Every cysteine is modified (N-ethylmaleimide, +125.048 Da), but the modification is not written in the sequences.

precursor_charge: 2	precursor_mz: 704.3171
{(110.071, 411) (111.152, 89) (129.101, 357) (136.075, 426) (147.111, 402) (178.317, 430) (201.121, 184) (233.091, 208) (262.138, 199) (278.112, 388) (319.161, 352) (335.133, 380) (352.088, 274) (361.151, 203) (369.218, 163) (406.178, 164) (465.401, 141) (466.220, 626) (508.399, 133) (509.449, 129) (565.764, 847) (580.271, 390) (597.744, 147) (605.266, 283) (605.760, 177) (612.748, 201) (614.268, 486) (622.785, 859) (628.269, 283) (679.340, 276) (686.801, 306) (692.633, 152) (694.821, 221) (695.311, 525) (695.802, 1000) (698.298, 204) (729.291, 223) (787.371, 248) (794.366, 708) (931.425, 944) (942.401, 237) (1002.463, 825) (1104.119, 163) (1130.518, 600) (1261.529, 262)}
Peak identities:
147.111	y1 +K
262.138	y2 +D
319.161	y3 +G
466.220	y4 +F
580.271	y5 +N
679.340	y6 +V
794.366	y7 +D
931.425	y8 +H
1002.463	y9 +A
1130.518	y11 +GA
565.764	y11++
622.785	y12++ +N
278.112	b2 +YN
335.133	b3 +G
406.178	b4 +A
614.268	b6 +AH
729.291	b7 +D
942.401	b9 +VN
1261.529	b12 +FGD
129.101	y1-H2O
695.311	p-H2O++
695.802	p-NH3++
110.071	imm(H)
136.075	imm(Y)
Best match: YNGAAHDVNFGDK
How sure: 99%
PTMs: none; Elemental formula: C61H86N18O21; Monoisotopic mass: 1406.6215 Da; Backbone bonds with an ion: 12 of 12; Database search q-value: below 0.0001; Measured neutral mass: 1406.620 Da; Cleavage: one end was not made by the enzyme

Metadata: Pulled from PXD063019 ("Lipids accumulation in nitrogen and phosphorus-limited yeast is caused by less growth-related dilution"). The study covers Yarrowia lipolytica and Rhodotorula toruloides. The study tests whether lipid accumulation in nitrogen- or phosphorus-limited oleaginous yeasts comes from higher lipid biosynthetic flux or from less dilution by growth, using 13C-glucose tracing and quantitative proteomics in Rhodotorula toruloides and Yarrowia lipolytica. These runs are label-free, absolute-quantification proteomics of R. toruloides lysate spiked with the UPS2 standard and fractionated by reverse-phase HPLC. Recorded for this sample: strain: IFO0880; material: cells; method: label-free data-dependent acquisition, Orbitrap Fusion Lumos. The enzyme used for digestion was trypsin. Fragment ions were generated by HCD.